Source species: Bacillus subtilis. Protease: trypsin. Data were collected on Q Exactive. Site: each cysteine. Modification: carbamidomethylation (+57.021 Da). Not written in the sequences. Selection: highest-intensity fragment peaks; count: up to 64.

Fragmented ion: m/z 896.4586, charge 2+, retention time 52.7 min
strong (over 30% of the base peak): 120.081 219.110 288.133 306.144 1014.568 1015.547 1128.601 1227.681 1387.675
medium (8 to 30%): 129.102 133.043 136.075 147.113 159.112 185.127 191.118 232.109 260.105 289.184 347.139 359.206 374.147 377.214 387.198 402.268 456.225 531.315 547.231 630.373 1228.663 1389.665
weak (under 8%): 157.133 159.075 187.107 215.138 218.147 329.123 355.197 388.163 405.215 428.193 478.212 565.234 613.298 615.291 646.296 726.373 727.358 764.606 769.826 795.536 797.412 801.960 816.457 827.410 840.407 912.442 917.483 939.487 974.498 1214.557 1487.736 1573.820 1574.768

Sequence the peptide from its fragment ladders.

Precursor m/z 896.4586, charge 2+, neutral mass 1790.903 Da.

The y series is read from the C-terminus and starts from water plus a proton (19.018):
y1 147.113: +128.095 = K
y2 218.147: +71.034 = A
y3 289.184: +71.037 = A
y4 402.268: +113.084 = L/I
y5 531.315: +129.047 = E
y6 630.373: +99.058 = V
y7 816.457: +186.084 = W
y9 1014.568: +198.111 = a gap, perhaps P + T
y10 1128.601: +114.033 = N
y11 1227.681: +99.080 = V
y? 1573.820: +346.139 = an open gap
Subtracting the last y ion from MH+: 218.09 = a gap, perhaps A + F, or A + M(+15.99), or M + S

b series | from N-terminus | start H+ (1.007):
b2 219.110: +218.103 = a gap, perhaps A + F
b3 306.144: +87.034 = S
b4 405.215: +99.071 = V
b5 565.234: +160.019 = C(+57.02)
b? 1574.768: +1009.534 = an open gap
Step from the last b ion to MH+ less water: 199.13 = a gap, perhaps A + K

Result: <gap 218.103>SVCVN<gap 198.111>WVELAAK, incomplete where a mass is shown. Any L could be I.

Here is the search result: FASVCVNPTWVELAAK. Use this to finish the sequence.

FA weighs 218.106, for the gap of 218.103.
PT weighs 198.100, for the gap of 198.111.
Peptide mass: 1790.903 Da (calculated).

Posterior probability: 0.99
Peaks accounted for: y9 at 1014.568, y10 at 1128.601, b3-H2O at 288.133, b2 at 219.110, immonium F at 120.081, b3 at 306.144, y11 at 1227.681, b4-H2O at 387.198, int(VC) at 260.105, y6 at 630.373, a2 at 191.118, int(SVC) at 347.139, int(SV-CO) at 159.112, immonium C(cam) at 133.043, int(VC-CO) at 232.109, y1 at 147.113, int(CVN) at 374.147, y5 at 531.315, y4 at 402.268, a4 at 377.214, y1-H2O at 129.102, y3 at 289.184, int(LA) at 185.127, b5-H2O at 547.231, y14 at 1573.820, y2 at 218.147, y7 at 816.457, int(PTWVE) at 613.298, b5 at 565.234, int(SV) at 187.107, b14 at 1574.768, int(LA-CO) at 157.133, b4 at 405.215, b6-H2O at 646.296, int(AS) at 159.075